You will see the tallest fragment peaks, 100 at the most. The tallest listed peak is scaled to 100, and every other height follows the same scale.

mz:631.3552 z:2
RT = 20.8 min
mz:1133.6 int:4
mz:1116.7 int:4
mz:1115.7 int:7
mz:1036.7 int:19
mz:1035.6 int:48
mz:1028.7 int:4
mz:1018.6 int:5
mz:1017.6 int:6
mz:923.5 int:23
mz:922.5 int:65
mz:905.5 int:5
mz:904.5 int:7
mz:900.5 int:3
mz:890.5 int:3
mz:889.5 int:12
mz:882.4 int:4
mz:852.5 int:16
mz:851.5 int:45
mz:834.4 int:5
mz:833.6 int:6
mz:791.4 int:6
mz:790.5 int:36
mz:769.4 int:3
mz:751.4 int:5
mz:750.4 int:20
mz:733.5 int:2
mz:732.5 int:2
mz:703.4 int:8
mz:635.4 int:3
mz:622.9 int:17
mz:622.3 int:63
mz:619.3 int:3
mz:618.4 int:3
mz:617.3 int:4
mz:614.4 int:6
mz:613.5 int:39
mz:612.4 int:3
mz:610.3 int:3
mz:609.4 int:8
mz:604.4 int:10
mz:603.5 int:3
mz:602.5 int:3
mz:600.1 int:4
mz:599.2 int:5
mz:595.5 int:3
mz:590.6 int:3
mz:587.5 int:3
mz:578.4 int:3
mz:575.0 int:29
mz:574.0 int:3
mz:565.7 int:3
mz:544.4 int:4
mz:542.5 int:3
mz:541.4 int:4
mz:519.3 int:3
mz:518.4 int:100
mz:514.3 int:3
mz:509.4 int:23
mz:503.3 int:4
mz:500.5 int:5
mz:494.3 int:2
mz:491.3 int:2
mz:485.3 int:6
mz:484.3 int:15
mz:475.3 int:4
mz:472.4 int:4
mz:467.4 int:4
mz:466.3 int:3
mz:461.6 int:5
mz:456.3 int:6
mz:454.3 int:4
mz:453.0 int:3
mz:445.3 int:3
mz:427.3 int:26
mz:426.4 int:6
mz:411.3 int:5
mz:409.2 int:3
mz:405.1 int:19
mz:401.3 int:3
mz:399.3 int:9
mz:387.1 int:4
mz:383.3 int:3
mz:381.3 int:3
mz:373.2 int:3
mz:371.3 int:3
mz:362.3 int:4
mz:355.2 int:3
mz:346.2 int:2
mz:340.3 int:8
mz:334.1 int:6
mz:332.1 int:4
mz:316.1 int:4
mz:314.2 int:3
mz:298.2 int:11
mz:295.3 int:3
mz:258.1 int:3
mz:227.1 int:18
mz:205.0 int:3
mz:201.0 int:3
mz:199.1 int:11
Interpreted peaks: 362.3 (y3) | 491.3 (y4) | 578.4 (y5) | 635.4 (y6) | 750.4 (y7) | 851.5 (y8) | 922.5 (y9) | 1035.6 (y10) | 518.4 (y10²⁺) | 575.0 (y11²⁺) | 227.1 (b2) | 340.3 (b3) | 411.3 (b4) | 900.5 (b9) | 1028.7 (b10) | 1115.7 (b11) | 617.3 (y6-H2O) | 732.5 (y7-H2O) | 904.5 (y9-H2O) | 1017.6 (y10-H2O) | 509.4 (y10-H2O²⁺) | 494.3 (b5-H2O) | 609.4 (b6-H2O) | 882.4 (b9-H2O) | 199.1 (a2) | 484.3 (a5) | 622.3 (precursor-H2O²⁺) | 610.3 (b6-H2O+i) | 751.4 (y7+i) | 852.5 (y8+i) | 923.5 (y9+i) | 1036.7 (y10+i) | 1116.7 (b11+i)
Shortlist:
1. ILIATDGSEKSK, 99%
Mods: none; Chemical formula: C54H96N14O20; Backbone bonds with an ion: 11 of 11; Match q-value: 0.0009

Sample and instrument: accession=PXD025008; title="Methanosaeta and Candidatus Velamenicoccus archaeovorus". The sample: run type: fraction series; organism: Methanosaeta and Candidatus Velamenicoccus archaeovorus (enrichment culture); material: cells; medium: methanogenic medium with limonene as carbon source; fraction: gel slice 10. Proteolytic enzyme: trypsin. Recorded with CID fragmentation (instrument: LTQ Orbitrap Velos). Expect fragment mass errors of up to 0.5 m/z.